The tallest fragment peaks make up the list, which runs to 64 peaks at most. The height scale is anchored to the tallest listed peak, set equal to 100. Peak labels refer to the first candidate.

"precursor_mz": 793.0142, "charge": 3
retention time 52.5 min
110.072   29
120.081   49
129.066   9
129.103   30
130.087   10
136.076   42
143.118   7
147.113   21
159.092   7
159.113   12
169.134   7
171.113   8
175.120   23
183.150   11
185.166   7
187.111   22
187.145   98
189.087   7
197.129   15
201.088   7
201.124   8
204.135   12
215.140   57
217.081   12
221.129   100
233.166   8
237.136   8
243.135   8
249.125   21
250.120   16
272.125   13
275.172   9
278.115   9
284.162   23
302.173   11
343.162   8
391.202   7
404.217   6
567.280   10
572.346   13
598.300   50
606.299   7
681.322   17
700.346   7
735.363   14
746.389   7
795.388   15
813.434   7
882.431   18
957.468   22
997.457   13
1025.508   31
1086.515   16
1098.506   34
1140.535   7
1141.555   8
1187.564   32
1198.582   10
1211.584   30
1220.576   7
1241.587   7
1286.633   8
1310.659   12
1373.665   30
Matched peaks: 110.072 is immonium H; 120.081 is immonium F; 136.076 is immonium Y; 175.120 is y1; 221.129 is a2; 249.125 is b2; 598.300 is y4; 606.299 is y9++; 735.363 is y5; 882.431 is y6; 997.457 is y7; 1098.506 is y8; 1211.584 is y9; 1310.659 is y10
Shortlist:
1) TFSENDDEEVITDFHPYYR: near certain, 99%
Molecular formula: C106H145N25O38
Mass error: +1.1 ppm
Explained intensity: 37%
Observed mass: 2376.021 Da
Probably mixed in: DVGATDPDIFYTNR (2+), giving 272.125 is b3; 343.162 is b4; 700.346 is y5; 813.434 is y6; 1025.508 is y8; 1140.535 is y9; 1241.587 is y10

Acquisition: The proteins had been digested by trypsin. The technique used to fragment the peptides was HCD.